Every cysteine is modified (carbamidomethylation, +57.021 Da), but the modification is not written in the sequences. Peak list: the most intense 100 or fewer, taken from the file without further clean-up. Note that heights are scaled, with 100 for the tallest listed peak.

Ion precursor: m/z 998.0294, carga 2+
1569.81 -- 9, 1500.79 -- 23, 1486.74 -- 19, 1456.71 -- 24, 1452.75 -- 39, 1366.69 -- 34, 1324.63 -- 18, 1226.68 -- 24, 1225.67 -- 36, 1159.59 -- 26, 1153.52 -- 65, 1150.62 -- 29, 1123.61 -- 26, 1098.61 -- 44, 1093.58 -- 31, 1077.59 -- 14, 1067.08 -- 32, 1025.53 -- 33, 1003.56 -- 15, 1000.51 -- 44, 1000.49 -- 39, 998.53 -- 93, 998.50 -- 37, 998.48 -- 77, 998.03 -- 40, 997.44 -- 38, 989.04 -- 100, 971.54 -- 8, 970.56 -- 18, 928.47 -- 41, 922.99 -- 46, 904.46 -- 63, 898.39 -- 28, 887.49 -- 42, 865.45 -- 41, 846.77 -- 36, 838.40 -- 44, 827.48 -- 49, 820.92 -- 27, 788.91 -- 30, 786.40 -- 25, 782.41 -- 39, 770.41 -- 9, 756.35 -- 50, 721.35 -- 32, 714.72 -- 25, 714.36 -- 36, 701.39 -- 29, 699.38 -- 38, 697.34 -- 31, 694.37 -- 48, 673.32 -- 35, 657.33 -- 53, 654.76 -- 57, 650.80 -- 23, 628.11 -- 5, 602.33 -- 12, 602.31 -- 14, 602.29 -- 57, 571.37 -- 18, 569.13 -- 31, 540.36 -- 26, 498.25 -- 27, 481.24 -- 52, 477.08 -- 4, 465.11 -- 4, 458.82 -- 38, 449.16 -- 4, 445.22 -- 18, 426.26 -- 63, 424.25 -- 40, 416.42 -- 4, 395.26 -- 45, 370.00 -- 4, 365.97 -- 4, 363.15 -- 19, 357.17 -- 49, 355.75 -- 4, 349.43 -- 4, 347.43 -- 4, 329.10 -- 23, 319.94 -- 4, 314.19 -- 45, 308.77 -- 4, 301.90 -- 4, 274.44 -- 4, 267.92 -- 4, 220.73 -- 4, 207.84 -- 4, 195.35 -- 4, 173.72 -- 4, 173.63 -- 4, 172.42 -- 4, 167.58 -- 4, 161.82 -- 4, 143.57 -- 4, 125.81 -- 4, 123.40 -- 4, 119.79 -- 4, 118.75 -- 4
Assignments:
  602.29 y5
  673.32 y6 +A
  786.40 y7 +L
  1456.71 y14
  1569.81 y15 +I
  820.92 y16++ +A
  426.26 b5
  699.38 b7 +IC
  770.41 b8 +A
  1025.53 b11 +GPT
  1150.62 y11-H2O
  998.03 precursor++
  998.53 precursor++ iso1
Best candidate: GLIAAICAGPTALLAHEIGF
Probability correct: 80%
Neutral mass: 1994.044 Da

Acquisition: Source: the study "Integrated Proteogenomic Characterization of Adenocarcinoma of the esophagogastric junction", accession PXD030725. Sample species: Homo sapiens. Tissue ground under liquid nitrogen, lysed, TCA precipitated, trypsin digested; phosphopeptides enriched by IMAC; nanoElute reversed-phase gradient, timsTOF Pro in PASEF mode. Recorded for this sample: material: esophagogastric junction tissue. The digesting enzyme was trypsin.